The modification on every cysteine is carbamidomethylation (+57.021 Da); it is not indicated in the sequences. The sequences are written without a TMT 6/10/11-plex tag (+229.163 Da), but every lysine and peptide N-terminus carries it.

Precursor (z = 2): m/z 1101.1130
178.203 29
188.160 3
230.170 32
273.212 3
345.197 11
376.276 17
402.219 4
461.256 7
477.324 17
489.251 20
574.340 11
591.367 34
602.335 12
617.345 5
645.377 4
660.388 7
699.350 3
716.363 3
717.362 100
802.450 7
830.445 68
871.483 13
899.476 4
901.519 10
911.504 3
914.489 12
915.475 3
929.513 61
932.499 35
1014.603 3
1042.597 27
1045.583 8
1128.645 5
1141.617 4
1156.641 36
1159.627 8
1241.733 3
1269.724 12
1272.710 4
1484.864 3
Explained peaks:
m/z 230.170: intact tag
m/z 345.197: b1
m/z 376.276: y1
m/z 402.219: b2
m/z 461.256: a3
m/z 477.324: y2
m/z 489.251: b3
m/z 574.340: y3-NH3
m/z 591.367: y3
m/z 602.335: b4
m/z 699.350: b5-H2O
m/z 717.362: b5
m/z 802.450: a6
m/z 830.445: b6
m/z 901.519: a7
m/z 911.504: b7-H2O
m/z 914.489: y6-H2O
m/z 915.475: y6-NH3
m/z 929.513: b7
m/z 932.499: y6
m/z 1014.603: a8
m/z 1042.597: b8
m/z 1045.583: y7
m/z 1128.645: a9
m/z 1141.617: y8-H2O
m/z 1156.641: b9
m/z 1159.627: y8
m/z 1241.733: a10
m/z 1269.724: b10
m/z 1272.710: y9
m/z 1484.864: y11
Interpretation: DGSIDLVINLP(+15.99)NNNTK
ID confidence: 70%
Also possible: none of these (30%)
Observed mass: 2200.211 Da

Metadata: The sample comes from Mus musculus. The sample: run type: fraction series; material: liver; genotype: Hlcs floxed; time: 24 h fasted; tmt mix: eGFP-injected control and iCre-injected Hlcs liver knockout; fraction: 5. The digesting enzyme was trypsin. The instrument was Orbitrap Fusion Lumos, and the fragmentation method was HCD.